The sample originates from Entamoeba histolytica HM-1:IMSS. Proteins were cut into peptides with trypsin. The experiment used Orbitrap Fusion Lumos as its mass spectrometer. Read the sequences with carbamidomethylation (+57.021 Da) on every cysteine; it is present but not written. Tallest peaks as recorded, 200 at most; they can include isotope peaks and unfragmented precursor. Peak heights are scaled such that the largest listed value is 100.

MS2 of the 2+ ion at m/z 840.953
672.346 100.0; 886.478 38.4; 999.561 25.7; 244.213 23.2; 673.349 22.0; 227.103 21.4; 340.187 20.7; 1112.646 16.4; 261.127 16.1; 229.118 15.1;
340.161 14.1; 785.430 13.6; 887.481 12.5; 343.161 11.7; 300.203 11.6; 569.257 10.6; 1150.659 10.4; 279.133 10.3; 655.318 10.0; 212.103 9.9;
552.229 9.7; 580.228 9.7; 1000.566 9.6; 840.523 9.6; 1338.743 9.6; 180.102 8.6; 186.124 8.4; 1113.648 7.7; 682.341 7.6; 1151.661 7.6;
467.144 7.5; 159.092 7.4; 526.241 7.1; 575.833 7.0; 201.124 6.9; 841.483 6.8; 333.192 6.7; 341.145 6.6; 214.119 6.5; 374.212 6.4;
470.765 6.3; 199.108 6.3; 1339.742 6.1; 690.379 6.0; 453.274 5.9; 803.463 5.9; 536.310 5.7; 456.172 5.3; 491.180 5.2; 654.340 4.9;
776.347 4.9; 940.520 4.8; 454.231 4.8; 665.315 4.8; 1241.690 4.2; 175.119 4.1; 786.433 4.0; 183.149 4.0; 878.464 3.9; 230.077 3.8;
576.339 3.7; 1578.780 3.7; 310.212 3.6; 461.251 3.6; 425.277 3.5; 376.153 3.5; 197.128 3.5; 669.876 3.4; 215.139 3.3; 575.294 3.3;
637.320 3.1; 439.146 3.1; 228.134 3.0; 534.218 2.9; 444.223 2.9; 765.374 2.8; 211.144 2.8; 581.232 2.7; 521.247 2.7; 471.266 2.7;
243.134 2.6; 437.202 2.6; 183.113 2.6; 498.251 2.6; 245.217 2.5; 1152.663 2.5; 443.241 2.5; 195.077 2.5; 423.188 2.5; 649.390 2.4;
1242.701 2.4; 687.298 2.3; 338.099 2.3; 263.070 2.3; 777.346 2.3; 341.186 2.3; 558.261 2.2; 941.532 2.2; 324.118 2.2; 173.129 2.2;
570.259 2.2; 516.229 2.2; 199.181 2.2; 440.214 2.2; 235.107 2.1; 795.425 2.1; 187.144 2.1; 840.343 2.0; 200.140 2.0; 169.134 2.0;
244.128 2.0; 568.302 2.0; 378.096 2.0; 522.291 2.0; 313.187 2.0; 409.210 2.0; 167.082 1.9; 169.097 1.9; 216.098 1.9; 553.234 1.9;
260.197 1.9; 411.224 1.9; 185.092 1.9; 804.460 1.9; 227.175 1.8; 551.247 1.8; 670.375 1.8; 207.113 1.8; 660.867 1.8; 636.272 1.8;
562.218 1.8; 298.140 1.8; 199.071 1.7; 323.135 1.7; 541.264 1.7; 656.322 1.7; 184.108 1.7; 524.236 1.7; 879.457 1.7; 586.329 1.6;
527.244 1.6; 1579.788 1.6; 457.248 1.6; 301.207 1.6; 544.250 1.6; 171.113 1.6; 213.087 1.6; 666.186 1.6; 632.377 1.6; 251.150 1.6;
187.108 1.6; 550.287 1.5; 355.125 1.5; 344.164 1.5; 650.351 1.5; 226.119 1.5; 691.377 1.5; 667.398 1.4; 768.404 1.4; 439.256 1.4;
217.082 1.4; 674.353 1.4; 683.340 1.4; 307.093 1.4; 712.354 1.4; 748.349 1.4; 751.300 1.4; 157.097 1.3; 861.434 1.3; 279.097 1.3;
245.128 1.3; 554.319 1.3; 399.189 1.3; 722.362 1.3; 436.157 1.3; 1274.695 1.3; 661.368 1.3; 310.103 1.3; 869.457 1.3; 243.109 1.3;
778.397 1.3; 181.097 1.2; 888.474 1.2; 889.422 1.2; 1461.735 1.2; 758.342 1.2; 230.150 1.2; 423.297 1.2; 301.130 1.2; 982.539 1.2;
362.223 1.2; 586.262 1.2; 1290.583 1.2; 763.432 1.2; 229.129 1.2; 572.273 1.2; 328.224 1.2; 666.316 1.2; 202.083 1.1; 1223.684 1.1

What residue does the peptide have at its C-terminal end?
Lysine [K].

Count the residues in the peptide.
The peptide is 14 residues long.

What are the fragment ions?
333.192: y2
461.251: y3
575.294: y4
672.346: y5
785.430: y6
886.478: y7
999.561: y8
1112.646: y9
1241.690: y10
1338.743: y11
669.876: y11^2
229.118: b2
343.161: b3
440.214: b4
569.257: b5
682.341: b6
795.425: b7
443.241: y3-H2O
444.223: y3-NH3
655.318: y5-NH3
768.404: y6-NH3
869.457: y7-NH3
982.539: y8-NH3
1223.684: y10-H2O
660.867: y11-H2O^2
423.188: b4-NH3
551.247: b5-H2O
552.229: b5-NH3
665.315: b6-NH3
778.397: b7-NH3
878.464: b8-H2O
201.124: a2
541.264: a5
183.149: internal-IP-CO
184.108: internal-NP-CO
187.144: internal-IT-CO
197.128: internal-IT-H2O
199.108: internal-PE-CO
199.181: internal-LI-CO
202.083: internal-DN-CO
211.144: internal-IP
212.103: internal-NP
215.139: internal-IT
227.103: internal-PE
227.175: internal-LI
230.077: internal-DN
243.109: internal-NQ
243.134: internal-EL
310.212: internal-LIT-H2O
323.135: internal-NPE-H2O
328.224: internal-LIT
340.161: internal-PNQ
340.187: internal-PEL
341.145: internal-NPE
425.277: internal-ITIP
453.274: internal-PELI
454.231: internal-NPEL
456.172: internal-DNPE
526.241: internal-PNQW
554.319: internal-PELIT
667.398: internal-PELITI
159.092: immonium W
344.164: b3 iso1
527.244: internal-PNQW iso1
553.234: b5-NH3 iso1
570.259: b5 iso1
656.322: y5-NH3 iso1
661.368: y11-H2O^2 iso1
666.316: b6-NH3 iso1
670.375: y11^2 iso1
673.349: y5 iso1
674.353: y5 iso2
683.340: b6 iso1
786.433: y6 iso1
887.481: y7 iso1
1000.566: y8 iso1
1113.648: y9 iso1
1242.701: y10 iso1
1339.742: y11 iso1

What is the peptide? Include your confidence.
IDNPELITIPNQWK
Probability: 0.99

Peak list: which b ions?
b2, b3, b4, b5, b6 and b7.

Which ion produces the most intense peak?
Identity of m/z 672.346: y5 - the last 5 residues (PNQWK), charge 1+.